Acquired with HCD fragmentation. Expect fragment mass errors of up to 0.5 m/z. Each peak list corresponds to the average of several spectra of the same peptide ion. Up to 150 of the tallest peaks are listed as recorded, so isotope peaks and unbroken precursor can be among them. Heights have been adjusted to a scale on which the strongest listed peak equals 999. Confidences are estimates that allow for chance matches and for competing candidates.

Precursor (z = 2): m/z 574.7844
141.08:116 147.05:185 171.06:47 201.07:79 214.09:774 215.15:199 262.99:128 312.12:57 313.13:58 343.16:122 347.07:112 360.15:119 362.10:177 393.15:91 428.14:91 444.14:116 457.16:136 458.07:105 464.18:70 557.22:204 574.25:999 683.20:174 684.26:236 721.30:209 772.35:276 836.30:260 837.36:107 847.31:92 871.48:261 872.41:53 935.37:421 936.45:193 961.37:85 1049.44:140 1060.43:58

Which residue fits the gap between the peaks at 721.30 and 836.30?
Here the gap is 115.00, a match for aspartate (D) with its residue mass of 115.03.

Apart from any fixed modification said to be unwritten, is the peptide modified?
Yes. Mods: oxidation on M5.

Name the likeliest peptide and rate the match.
VNVDM[Oxidation]VQAEK
Confidence: 99%

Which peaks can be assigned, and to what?
214.09 b2, 935.37 y8, 836.30 y7, 721.30 y6, 557.22 b5-H2O or y5-NH3, 936.45 y8 M+1, 147.05 y1, 1049.44 y9, 457.16 y4-H2O, 347.07 y3, 837.36 y7 M+1, 428.14 b4, 313.13 b3

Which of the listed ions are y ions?
y1, y3, y6, y7, y8 and y9.

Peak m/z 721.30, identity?
It is y6 at m/z 721.30: the last 6 residues (MVQAEK), charge 1+.

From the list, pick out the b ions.
b2, b3 and b4.